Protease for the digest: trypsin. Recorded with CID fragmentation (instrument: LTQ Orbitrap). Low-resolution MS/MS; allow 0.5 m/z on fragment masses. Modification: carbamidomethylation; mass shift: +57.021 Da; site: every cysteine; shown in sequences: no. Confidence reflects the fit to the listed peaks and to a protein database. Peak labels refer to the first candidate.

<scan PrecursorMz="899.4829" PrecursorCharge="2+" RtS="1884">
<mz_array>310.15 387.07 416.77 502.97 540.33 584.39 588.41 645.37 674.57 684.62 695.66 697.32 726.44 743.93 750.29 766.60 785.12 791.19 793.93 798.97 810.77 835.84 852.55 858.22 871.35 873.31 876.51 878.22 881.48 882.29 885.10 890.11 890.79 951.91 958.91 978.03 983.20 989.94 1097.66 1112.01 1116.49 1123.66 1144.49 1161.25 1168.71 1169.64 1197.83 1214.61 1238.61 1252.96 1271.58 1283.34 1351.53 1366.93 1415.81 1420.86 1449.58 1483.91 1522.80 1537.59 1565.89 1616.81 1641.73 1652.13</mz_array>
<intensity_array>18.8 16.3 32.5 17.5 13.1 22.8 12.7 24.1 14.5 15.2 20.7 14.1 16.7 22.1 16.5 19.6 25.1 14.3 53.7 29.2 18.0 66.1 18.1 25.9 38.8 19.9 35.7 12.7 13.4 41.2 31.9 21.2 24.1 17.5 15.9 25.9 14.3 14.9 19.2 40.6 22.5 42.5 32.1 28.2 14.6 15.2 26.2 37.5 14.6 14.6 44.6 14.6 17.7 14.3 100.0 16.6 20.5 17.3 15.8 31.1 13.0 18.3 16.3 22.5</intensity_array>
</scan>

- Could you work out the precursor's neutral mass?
  1796.951 Da, where the mass equals 2 times (m/z − 1.00728).

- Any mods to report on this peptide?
  No, there is none to report.

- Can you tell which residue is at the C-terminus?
  Lysine, written K.

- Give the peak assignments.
  y6 = 645.37, y8 = 876.51, y12 = 1214.61, y13 = 1271.58, y15 = 1415.81, b7 = 584.39, b17 = 1537.59, prec-H2O^2 = 890.79

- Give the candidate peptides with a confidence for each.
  {"IAVVGSGPAGLACAAELNK": 0.99}

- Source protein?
  Glutamate synthase subunit beta (LNN31_16145, A0ABY6HCR9, Acetobacterium wieringae), residues 155 to 173; number of other genes with the same peptide: 2.

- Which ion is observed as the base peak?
  m/z 1415.81 corresponds to y15, i.e. the last 15 residues (GSGPAGLACAAELNK), charge 1+.

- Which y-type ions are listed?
  y6, y8, y12, y13 and y15.